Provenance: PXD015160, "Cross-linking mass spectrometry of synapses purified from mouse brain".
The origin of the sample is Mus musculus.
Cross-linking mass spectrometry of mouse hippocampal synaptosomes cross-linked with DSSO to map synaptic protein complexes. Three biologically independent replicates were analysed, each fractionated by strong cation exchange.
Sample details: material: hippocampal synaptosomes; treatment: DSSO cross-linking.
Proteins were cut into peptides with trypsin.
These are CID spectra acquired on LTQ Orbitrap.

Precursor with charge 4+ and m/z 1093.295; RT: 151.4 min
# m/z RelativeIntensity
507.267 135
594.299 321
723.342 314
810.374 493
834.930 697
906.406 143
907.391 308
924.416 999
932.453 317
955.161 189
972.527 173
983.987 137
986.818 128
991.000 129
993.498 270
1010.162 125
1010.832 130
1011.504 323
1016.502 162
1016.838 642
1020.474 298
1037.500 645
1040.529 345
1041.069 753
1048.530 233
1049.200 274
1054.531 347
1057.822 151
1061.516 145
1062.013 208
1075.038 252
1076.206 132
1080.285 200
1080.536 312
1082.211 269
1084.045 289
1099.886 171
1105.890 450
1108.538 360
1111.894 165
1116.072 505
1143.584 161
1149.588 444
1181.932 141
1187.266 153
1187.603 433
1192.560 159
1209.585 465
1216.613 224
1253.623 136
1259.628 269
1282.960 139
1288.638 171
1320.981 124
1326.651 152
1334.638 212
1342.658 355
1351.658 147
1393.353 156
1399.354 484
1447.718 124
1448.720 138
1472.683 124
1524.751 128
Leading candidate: RAALPSHVVTM(ox)LDNFPTNLHPM(diox)SQLSAAITALNSESNFAR [0.30]; or another sequence or form [0.70]
Observed mass: 4369.151 Da
Fragment annotation:
* 924.416 = y8
* 834.930 = b15^2
* 1037.500 = y9
* 1016.838 = b28^3
* 1116.072 = b20^2
* 810.374 = y7
* 1399.354 = b39^3
* 1209.585 = y11
* 1149.588 = b32^3
* 1187.603 = b33^3
* 1108.538 = y10
* 1342.658 = y25-18^2
* 1054.531 = b29^3
* 594.299 = y5
* 723.342 = y6
* 907.391 = y8-17
* 1020.474 = y9-17
* 1259.628 = b35^3
* 1216.613 = b34^3
* 1062.013 = y20-17^2
* 1288.638 = b36^3
* 1111.894 = b31^3
* 1192.560 = y11-17
* 1326.651 = b37^3
* 1351.658 = y25^2
* 1061.516 = y20-18^2
* 906.406 = y8-18
* 1448.720 = y14-17 M+1
* 507.267 = y4
* 991.000 = b18^2
* 1524.751 = b28^2
* 1447.718 = y14-17